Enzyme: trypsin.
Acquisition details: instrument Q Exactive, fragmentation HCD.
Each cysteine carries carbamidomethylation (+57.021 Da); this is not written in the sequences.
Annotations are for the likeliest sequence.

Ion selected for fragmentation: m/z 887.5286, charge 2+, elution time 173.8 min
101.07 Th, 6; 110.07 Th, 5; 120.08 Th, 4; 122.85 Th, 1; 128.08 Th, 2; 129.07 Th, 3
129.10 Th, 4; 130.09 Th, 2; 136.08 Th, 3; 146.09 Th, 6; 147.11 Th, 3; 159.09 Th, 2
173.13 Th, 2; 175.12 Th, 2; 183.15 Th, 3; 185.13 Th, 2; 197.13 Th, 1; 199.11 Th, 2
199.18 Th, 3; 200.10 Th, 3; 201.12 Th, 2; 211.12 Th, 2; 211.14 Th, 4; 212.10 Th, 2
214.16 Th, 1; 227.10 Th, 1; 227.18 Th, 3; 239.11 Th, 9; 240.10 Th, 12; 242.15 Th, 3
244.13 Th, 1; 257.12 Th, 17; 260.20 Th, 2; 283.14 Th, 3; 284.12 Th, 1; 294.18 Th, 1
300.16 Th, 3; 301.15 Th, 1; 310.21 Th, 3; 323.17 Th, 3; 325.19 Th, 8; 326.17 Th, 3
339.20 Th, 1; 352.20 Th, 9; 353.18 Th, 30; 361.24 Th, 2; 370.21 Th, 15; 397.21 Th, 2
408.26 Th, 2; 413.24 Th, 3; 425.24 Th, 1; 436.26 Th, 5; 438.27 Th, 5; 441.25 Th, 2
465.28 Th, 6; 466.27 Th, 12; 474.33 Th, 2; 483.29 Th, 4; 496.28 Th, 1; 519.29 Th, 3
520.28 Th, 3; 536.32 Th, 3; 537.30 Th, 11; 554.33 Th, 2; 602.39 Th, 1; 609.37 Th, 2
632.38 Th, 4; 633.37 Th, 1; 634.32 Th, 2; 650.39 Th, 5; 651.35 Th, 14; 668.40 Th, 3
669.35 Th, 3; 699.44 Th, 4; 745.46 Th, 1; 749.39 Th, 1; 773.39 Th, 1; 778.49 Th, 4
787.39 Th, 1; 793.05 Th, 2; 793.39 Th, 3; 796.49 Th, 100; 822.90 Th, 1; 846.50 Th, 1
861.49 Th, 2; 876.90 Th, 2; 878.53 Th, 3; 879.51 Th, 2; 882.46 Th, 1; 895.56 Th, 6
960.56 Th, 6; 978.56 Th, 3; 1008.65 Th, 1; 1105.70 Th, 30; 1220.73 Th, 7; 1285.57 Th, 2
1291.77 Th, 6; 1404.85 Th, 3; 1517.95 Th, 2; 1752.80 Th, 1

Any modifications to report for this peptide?
None to report.

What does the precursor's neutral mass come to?
It is 1773.043 Da, since (m/z − 1.00728) × 2 gives that value.

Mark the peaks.
147.11 → y1 +K
260.20 → y2 +I
361.24 → y3 +T
474.33 → y4 +L
602.39 → y5 +Q
699.44 → y6 +P
796.49 → y7 +P
895.56 → y8 +V
1008.65 → y9 +L
1105.70 → y10 +P
1220.73 → y11 +D
1291.77 → y12 +A
1404.85 → y13 +L
1517.95 → y14 +L
257.12 → b2 +QQ
370.21 → b3 +L
483.29 → b4 +L
554.33 → b5 +A
669.35 → b6 +D
978.56 → b9 +PLV
129.10 → y1-H2O
130.09 → y1-NH3
778.49 → y7-H2O
239.11 → b2-H2O
240.10 → b2-NH3
352.20 → b3-H2O
353.18 → b3-NH3
465.28 → b4-H2O
466.27 → b4-NH3
536.32 → b5-H2O
537.30 → b5-NH3
651.35 → b6-H2O
749.39 → b7-NH3
861.49 → b8-H2O
960.56 → b9-H2O
101.07 → a1
878.53 → precursor-H2O 2+
183.15 → int. PL-CO
185.13 → int. LA
197.13 → int. VP
199.18 → int. LL-CO
211.14 → int. PL
214.16 → int. QL-CO
227.18 → int. LL
242.15 → int. QL
284.12 → int. ADP
294.18 → int. VPP
300.16 → int. LAD
310.21 → int. PLV
323.17 → int. PPQ
326.17 → int. DPL
339.20 → int. PQL
413.24 → int. LLAD
425.24 → int. DPLV
436.26 → int. PPQL
632.38 → int. PLVPPQ
650.39 → int. PPQLTI

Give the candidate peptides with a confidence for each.
QQLLADPLVPPQLTIK
Posterior probability: 99%

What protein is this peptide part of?
NADH-ubiquinone oxidoreductase 75 kDa subunit, mitochondrial (NDUFS1, P28331, Homo sapiens), residues 677 to 692; the same sequence is also encoded elsewhere (other genes: 6).

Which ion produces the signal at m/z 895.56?
You are looking at y8 at m/z 895.56, which corresponds to the last 8 residues (VPPQLTIK), charge 1+.